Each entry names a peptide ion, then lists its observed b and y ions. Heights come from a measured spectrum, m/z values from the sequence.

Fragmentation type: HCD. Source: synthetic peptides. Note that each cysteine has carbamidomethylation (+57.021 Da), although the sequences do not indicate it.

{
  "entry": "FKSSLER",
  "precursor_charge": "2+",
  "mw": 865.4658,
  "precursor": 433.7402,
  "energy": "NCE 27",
  "mz": [719.405, 591.310, 504.278, 360.206, 276.171, 175.119],
  "intensity": [68, 1000, 116, 197, 113, 96],
  "assignment": ["y6", "y5", "y4", "y6^2", "b2", "y1"]
}

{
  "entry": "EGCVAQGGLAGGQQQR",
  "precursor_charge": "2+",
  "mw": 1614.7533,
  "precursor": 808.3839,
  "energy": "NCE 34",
  "mz": [1269.666, 1170.597, 1099.560, 971.502, 914.480, 857.459, 744.375, 673.338, 616.316, 517.208, 446.170, 431.236, 347.102, 187.071, 175.119],
  "intensity": [105, 595, 536, 1000, 333, 135, 416, 440, 94, 73, 55, 98, 491, 70, 132],
  "assignment": ["y13", "y12", "y11", "y10", "y9", "y8", "y7", "y6", "y5", "b5", "b4", "y3", "b3", "b2", "y1"]
}

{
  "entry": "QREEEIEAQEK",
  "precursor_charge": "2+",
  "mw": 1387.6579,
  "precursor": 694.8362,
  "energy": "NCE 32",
  "mz": [1260.607, 1242.560, 1113.517, 1104.505, 985.458, 975.463, 914.421, 846.420, 785.379, 717.378, 672.295, 630.807, 621.784, 604.294, 557.262, 543.252, 493.233, 475.251, 457.714, 414.210, 404.214, 393.193, 336.651, 285.167, 276.155, 147.113],
  "intensity": [106, 433, 601, 82, 703, 40, 1000, 82, 438, 152, 509, 45, 85, 225, 46, 141, 161, 619, 341, 50, 170, 62, 35, 91, 560, 517],
  "assignment": ["y10", "b10", "b9", "y9", "b8", "y8", "b7", "y7", "b6", "y6", "b5", "y10^2", "b10^2", "y5", "b9^2", "b4", "b8^2", "y4", "b7^2", "b3", "y3", "b6^2", "b5^2", "b2", "y2", "y1"]
}

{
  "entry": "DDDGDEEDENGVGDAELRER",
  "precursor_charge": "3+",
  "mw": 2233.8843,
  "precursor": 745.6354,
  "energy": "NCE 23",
  "mz": [1002.922, 945.409, 916.898, 859.385, 794.864, 776.222, 730.342, 672.829, 647.179, 608.307, 551.286, 518.137, 473.241, 403.110, 387.217, 346.088, 231.061],
  "intensity": [1000, 962, 362, 976, 918, 145, 691, 272, 68, 209, 79, 248, 178, 73, 55, 322, 508],
  "assignment": ["y18^2", "y17^2", "y16^2", "y15^2", "y14^2", "b7", "y13^2", "y12^2", "b6", "y11^2", "y10^2", "b5", "y8^2", "b4", "y6^2", "b3", "b2"]
}

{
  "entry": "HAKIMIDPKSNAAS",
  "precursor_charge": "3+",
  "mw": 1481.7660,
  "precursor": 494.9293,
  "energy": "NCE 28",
  "mz": [902.458, 809.434, 789.374, 694.407, 689.369, 674.347, 673.361, 653.850, 637.842, 618.332, 581.323, 561.310, 517.794, 453.747, 405.221, 347.707, 337.677, 337.198, 291.165, 209.103, 177.087, 106.050],
  "intensity": [63, 612, 141, 195, 652, 511, 63, 889, 57, 146, 179, 113, 283, 43, 1000, 213, 110, 74, 68, 293, 379, 925],
  "assignment": ["y9", "b7", "y8", "b6", "b13^2", "y7", "y13^2", "b12^2", "y12^2", "b11^2", "b5", "b10^2", "b9^2", "b8^2", "b7^2", "b6^2", "y7^2", "b3", "b5^2", "b2", "y2", "y1"]
}